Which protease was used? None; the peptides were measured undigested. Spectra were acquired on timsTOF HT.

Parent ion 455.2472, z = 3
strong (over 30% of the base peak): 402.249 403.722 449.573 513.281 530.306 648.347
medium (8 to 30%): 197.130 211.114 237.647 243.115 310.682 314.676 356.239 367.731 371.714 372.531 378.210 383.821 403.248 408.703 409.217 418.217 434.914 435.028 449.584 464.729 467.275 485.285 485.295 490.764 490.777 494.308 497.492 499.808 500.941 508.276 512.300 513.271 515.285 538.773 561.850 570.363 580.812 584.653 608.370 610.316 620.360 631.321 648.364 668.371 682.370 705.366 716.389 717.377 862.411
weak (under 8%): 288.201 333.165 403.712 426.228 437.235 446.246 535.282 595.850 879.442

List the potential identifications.
ARKEYWQNLR (confidence 99%)

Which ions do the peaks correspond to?
ion	m/z
y2	288.201
b3	356.239
y3	402.249
precursor-NH3+++	449.573
b4-H2O	467.275
b4	485.285
y4-NH3	513.281
y4	530.306
b8++	538.773
b5-NH3	631.321
b5	648.347
precursor++	682.370
y5	716.389
y6-NH3	862.411
y6	879.442

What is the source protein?
Betaine--homocysteine S-methyltransferase 1 (Bhmt, O35490), residues 347 to 356.

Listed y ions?
y2, y3, y4, y5 and y6.

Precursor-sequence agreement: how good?
Referenced to the computed m/z of 455.2458, the error is +3.0 ppm.

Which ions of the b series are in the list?
b3, b4, b5 and b8.